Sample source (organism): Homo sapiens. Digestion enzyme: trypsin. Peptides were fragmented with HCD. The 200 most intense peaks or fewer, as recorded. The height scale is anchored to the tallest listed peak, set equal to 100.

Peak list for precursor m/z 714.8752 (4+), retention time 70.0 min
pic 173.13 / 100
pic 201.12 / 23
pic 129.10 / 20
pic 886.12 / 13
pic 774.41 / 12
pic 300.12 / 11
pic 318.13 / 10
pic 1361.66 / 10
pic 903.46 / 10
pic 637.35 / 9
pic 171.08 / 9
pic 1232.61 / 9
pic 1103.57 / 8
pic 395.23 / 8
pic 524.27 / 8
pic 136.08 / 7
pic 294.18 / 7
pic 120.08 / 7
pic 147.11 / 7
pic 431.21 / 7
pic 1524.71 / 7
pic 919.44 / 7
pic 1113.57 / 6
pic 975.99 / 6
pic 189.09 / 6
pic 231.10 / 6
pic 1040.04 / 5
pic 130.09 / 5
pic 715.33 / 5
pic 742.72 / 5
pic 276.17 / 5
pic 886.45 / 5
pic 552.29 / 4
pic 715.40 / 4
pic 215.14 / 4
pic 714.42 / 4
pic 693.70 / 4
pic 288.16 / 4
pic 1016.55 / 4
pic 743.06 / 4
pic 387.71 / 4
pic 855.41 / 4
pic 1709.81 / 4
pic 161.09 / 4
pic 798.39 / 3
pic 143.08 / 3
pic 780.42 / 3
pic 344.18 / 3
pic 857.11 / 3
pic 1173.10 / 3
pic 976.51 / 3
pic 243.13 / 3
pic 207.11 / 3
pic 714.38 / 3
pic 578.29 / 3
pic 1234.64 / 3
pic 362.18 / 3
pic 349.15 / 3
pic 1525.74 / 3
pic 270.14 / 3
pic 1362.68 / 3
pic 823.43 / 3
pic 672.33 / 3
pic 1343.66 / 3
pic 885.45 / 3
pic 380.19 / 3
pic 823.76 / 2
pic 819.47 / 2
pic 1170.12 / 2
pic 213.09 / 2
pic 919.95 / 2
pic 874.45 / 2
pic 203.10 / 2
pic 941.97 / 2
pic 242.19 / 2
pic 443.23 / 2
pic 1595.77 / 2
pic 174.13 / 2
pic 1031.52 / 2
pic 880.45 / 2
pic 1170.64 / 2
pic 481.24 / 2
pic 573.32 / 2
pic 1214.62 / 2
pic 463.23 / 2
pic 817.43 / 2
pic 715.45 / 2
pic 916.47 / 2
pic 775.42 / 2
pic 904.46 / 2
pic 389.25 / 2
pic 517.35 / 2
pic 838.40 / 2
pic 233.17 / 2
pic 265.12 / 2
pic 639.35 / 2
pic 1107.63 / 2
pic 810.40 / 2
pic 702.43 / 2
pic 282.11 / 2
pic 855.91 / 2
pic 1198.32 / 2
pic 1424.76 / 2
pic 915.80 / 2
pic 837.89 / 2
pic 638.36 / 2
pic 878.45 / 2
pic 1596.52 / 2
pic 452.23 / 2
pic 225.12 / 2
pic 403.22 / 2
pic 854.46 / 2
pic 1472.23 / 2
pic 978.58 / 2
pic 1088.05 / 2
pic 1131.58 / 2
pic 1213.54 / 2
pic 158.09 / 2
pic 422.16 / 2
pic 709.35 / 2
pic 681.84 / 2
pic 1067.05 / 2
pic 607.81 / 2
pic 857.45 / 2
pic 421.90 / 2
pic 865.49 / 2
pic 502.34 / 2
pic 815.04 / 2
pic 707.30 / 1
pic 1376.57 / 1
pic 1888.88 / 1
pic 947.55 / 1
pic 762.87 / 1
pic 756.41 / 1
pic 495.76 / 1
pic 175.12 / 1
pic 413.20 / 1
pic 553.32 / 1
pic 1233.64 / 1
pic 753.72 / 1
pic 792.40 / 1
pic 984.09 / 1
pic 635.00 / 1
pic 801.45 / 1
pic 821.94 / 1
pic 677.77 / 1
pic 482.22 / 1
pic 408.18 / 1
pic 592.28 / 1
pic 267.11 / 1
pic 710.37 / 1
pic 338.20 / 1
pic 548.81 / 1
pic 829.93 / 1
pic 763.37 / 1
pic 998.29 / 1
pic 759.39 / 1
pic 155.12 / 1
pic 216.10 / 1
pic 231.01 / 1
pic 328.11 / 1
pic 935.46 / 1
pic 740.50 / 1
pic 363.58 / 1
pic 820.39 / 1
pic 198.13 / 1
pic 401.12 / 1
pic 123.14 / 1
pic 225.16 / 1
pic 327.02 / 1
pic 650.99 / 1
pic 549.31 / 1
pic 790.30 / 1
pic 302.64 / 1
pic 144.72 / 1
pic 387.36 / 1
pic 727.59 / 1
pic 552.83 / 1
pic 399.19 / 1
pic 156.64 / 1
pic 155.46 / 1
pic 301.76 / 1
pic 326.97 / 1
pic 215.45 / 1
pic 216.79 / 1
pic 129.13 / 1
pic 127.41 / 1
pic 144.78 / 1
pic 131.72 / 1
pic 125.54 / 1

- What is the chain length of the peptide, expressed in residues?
  24 amino acid residues.

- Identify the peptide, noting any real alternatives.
  SLSTELFKLKNAYEESLEHLETFK 0.99

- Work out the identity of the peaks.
  imm F = 120.08 | y1-H2O = 129.10 | y1-NH3 = 130.09 | imm Y = 136.08 | y1 = 147.11 | internal ST-CO = 161.09 | internal ST-H2O = 171.08 | a2 = 173.13 | a2 13C = 174.13 | internal ST = 189.09 | b2 = 201.12 | internal TE-CO = 203.10 | internal TE-H2O = 213.09 | internal EL-CO = 215.14 | internal EL-H2O = 225.12 | internal TE = 231.10 | internal KL = 242.19 | internal EL = 243.13 | internal EH = 267.11 | b3-H2O = 270.14 | y2-H2O = 276.17 | b3 = 288.16 | y2 = 294.18 | internal STE-H2O = 300.12 | internal STE = 318.13 | internal TEL = 344.18 | internal NAY = 349.15 | internal LEH-H2O = 362.18 | internal LEH = 380.19 | y6++ = 387.71 | internal LFK = 389.25 | y3 = 395.23 | internal YEE = 422.16 | internal LSTE = 431.21 | y7-H2O++ = 443.23 | y7++ = 452.23 | internal HLET = 481.24 | internal LFKL = 502.34 | internal FKLK = 517.35 | y4 = 524.27 | y9++ = 552.29 | y10-H2O++ = 607.81 | y5 = 637.35 | y5 13C = 638.36 | y16+++ = 650.99 | y11-H2O++ = 672.33 | y17+++ = 693.70 | precursor-H2O++++ = 710.37 | y18+++ = 742.72 | y18+++ 13C = 743.06 | y6-H2O = 756.41 | y12++ = 762.87 | y12++ 13C = 763.37 | y6 = 774.41 | y6 13C = 775.42 | y19+++ = 780.42 | y13++ = 798.39 | y20+++ = 823.43 | y20+++ 13C = 823.76 | y14++ = 855.41 | y14++ 13C = 855.91 | y21+++ = 857.11 | y21+++ 13C = 857.45 | y7-H2O = 885.45 | y22+++ = 886.12 | y22+++ 13C = 886.45 | y7 = 903.46 | y7 13C = 904.46 | y15++ = 919.44 | y15++ 13C = 919.95 | y16++ = 975.99 | y8 = 1016.55 | y17-NH3++ = 1031.52 | y17++ = 1040.04 | y9 = 1103.57 | y18++ = 1113.57 | y19++ = 1170.12 | y10-H2O = 1214.62 | y10 = 1232.61 | y20++ = 1234.64 | y11-H2O = 1343.66 | y11 = 1361.66 | y12 = 1524.71 | y13 = 1595.77 | y14 = 1709.81

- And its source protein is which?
  Myosin-6 (MYH6, P13533), residues 1478 to 1501; number of other genes with the same peptide: 1.

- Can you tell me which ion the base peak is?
  The ion a2 gives the peak at m/z 173.13; it corresponds to the first 2 residues (SL), charge 1+, minus CO.

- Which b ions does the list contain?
  b2 and b3.